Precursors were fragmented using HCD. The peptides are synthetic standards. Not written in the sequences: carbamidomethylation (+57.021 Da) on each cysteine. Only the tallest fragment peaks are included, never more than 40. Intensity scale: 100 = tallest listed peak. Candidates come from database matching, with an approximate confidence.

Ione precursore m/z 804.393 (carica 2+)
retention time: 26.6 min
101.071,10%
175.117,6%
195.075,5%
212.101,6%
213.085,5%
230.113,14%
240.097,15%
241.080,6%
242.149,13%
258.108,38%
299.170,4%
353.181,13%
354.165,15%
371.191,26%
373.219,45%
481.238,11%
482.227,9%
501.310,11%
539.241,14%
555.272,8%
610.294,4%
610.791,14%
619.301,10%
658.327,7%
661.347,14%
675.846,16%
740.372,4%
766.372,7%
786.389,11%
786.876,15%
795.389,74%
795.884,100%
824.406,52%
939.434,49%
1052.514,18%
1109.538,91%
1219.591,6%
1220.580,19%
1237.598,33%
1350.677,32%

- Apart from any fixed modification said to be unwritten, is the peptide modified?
  No reportable modification.

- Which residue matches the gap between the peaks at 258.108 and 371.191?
  The distance between the peaks is 113.083, which fits the residue mass of leucine or isoleucine (L/I), 113.084.

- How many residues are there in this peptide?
  13 residues.

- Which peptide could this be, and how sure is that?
  QELQGLDYCKPTR
Estimated probability: 99%
Other candidates: none

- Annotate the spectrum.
  175.117 → y1
373.219 → y3
501.310 → y4
661.347 → y5
824.406 → y6
939.434 → y7
1052.514 → y8
1109.538 → y9
555.272 → y9^2
1237.598 → y10
619.301 → y10^2
1350.677 → y11
675.846 → y11^2
740.372 → y12^2
258.108 → b2
371.191 → b3
1219.591 → y10-H2O
1220.580 → y10-NH3
610.294 → y10-H2O^2
610.791 → y10-NH3^2
240.097 → b2-H2O
241.080 → b2-NH3
353.181 → b3-H2O
354.165 → b3-NH3
481.238 → b4-H2O
482.227 → b4-NH3
539.241 → b5-NH3
766.372 → b7-H2O
101.071 → a1
230.113 → a2
795.389 → parent-H2O^2
795.884 → parent-NH3^2
242.149 → int. LQ
299.170 → int. LQG

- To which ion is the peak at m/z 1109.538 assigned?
  The signal at m/z 1109.538 corresponds to y9, namely the last 9 residues (GLDYCKPTR), charge 1+.

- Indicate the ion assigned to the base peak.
  The ion at m/z 795.884 is parent-NH3^2, corresponding to the whole peptide after loss of ammonia.

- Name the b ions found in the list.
  b2 and b3.

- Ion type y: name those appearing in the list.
  y1, y3, y4, y5, y6, y7, y8, y9, y10, y11 and y12.